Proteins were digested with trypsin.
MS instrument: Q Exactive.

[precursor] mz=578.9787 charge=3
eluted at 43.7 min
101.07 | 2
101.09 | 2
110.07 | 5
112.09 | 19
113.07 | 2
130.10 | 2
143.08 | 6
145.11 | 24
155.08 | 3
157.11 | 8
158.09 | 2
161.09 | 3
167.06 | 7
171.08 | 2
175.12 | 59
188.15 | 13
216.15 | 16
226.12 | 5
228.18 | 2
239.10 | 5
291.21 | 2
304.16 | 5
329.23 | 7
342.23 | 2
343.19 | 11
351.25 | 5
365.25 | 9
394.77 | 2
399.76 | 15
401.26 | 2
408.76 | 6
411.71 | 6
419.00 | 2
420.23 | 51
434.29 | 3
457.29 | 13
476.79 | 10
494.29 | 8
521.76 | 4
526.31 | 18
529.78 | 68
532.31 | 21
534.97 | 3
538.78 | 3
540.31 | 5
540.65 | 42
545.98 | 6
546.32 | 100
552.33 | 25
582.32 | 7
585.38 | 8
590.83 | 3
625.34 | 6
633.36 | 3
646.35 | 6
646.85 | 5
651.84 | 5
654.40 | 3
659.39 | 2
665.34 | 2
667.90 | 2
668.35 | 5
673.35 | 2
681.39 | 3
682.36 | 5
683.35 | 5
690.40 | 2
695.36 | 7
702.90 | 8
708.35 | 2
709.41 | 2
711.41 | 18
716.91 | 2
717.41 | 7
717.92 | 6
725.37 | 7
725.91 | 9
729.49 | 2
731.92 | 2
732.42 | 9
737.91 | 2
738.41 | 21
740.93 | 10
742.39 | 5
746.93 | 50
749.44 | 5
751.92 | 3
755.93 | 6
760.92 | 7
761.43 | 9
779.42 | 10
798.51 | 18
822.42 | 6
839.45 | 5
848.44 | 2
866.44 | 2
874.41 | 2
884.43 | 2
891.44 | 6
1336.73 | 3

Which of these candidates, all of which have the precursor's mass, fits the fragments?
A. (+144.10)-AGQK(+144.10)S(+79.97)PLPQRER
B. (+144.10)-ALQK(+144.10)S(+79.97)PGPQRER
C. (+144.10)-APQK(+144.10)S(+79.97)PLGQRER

B

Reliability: 99%
Interpreted peaks: p-H3PO4+++ (546.32); y1 (175.12); y7++ (420.23); cleaved tag (145.11); Imm-R-NH3 (112.09); y11-H3PO4++ (711.41); b5-H3PO4 (798.51); b1 (216.15); b5-H3PO4++ (399.76); a1 (188.15); b3 (457.29); y5++ (343.19); b7-H3PO4++ (476.79); b4++ (365.25); y1-H2O (157.11); b2 (329.23); y6-NH3 (725.37); y7-NH3 (822.42); y7-NH3++ (411.71); y5-NH3 (668.35); y7 (839.45); y2 (304.16); y6 (742.39); y9-H3PO4++ (590.83); internal PGPQRE (665.34); b4 (729.49); y1-NH3 (158.09); Imm-Q (101.07); b11-H3PO4++ (731.92)